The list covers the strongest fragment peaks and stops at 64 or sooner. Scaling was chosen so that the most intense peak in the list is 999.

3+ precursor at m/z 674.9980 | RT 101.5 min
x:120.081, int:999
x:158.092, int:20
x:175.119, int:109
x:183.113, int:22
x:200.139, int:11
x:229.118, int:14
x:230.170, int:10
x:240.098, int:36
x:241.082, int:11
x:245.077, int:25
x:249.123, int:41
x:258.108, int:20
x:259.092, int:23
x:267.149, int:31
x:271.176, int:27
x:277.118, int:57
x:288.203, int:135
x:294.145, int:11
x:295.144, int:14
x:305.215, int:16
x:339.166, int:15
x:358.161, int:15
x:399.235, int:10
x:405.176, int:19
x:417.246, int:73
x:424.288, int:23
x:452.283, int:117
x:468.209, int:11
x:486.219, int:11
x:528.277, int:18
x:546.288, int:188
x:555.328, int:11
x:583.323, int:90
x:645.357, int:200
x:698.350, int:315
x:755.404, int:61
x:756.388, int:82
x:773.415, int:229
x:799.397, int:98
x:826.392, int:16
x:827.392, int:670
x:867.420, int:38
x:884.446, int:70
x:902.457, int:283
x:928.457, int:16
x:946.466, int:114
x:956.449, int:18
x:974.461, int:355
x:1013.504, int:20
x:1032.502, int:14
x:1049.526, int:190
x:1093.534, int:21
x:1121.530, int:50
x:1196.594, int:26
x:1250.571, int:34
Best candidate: [+304.2071]-FMDEFFEQVEEIR
Probability: 99%
Other possibilities: nothing close
Chemical formula: C86[13C]7H136N18[15N]2O28S
Monoisotopic mass: 2021.9729 Da
Precursor mass error: -0.4 ppm
Bond coverage: 12 of 12
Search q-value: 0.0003
Order not fixed by the main ion series: none
Peak assignments: 175.119 -> y1; 288.203 -> y2; 417.246 -> y3; 546.288 -> y4; 645.357 -> y5; 773.415 -> y6; 902.457 -> y7; 1049.526 -> y8; 1196.594 -> y9; 452.283 -> b1; 583.323 -> b2; 698.350 -> b3; 827.392 -> b4; 974.461 -> b5; 1121.530 -> b6; 1250.571 -> b7; 158.092 -> y1-NH3; 271.176 -> y2-NH3; 399.235 -> y3-H2O; 528.277 -> y4-H2O; 755.404 -> y6-H2O; 756.388 -> y6-NH3; 884.446 -> y7-H2O; 1032.502 -> y8-NH3; 956.449 -> b5-H2O; 424.288 -> a1; 555.328 -> a2; 799.397 -> a4; 946.466 -> a5; 1093.534 -> a6; 229.118 -> VE internal; 240.098 -> EQ-H2O internal; 241.082 -> EE-H2O internal; 245.077 -> DE internal; 249.123 -> EF-CO internal; 258.108 -> EQ internal; 259.092 -> EE internal; 267.149 -> FF-CO internal; 277.118 -> EF internal; 295.144 -> FF internal; 358.161 -> VEE internal; 405.176 -> FEQ internal; 486.219 -> EQVE internal; 120.081 -> Imm-F; 305.215 -> intact tag

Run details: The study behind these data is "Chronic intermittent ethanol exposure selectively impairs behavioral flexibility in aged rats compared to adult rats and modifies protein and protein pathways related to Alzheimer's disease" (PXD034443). Organism: Rattus norvegicus. Sample conditions: material: hippocampus; time: young adult (8 weeks old at start); tmt mix: ethanol gavage and water gavage rats; fraction: 20. Digestion: trypsin. The data come from Q Exactive HF.